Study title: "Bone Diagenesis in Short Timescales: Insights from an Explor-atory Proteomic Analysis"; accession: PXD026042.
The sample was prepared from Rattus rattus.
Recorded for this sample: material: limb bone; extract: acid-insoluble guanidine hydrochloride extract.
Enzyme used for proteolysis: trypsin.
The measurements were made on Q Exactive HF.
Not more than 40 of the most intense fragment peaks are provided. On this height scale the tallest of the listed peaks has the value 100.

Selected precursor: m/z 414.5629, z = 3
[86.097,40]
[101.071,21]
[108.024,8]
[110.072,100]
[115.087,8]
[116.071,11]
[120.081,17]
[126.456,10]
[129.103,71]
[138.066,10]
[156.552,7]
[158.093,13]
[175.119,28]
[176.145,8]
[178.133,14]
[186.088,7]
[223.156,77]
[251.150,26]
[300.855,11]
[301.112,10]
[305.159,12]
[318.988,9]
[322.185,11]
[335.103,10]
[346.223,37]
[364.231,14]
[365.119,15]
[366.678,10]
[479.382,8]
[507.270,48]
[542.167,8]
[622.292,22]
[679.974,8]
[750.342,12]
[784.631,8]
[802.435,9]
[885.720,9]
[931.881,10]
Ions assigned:
  175.119 y1
  322.185 y2
  507.270 y4
  622.292 y5
  750.342 y6
  251.150 b2
  364.231 b3
  158.093 y1-17
  305.159 y2-17
  366.678 y6-18^2
  346.223 b3-18
  223.156 a2
  186.088 internal-GQ
  301.112 internal-QDG
  86.097 immonium L/I
  101.071 immonium Q
  110.072 immonium H
  120.081 immonium F
Best candidate: HILKQDGQFR
Confidence: 0.99
Molecular formula: C55H88N18O15 | Theoretical neutral mass: 1240.6677 Da | Error: -0.6 ppm | Backbone bonds with an ion: 7 of 9 | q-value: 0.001 | Protein match: Alpha-2-HS-glycoprotein (Ahsg, P24090) | Position in protein: 117-126 | Measured neutral mass: 1240.667 Da | Specificity: one end was not made by the enzyme | Order not shown by the fragments: H1-I2, G7-Q8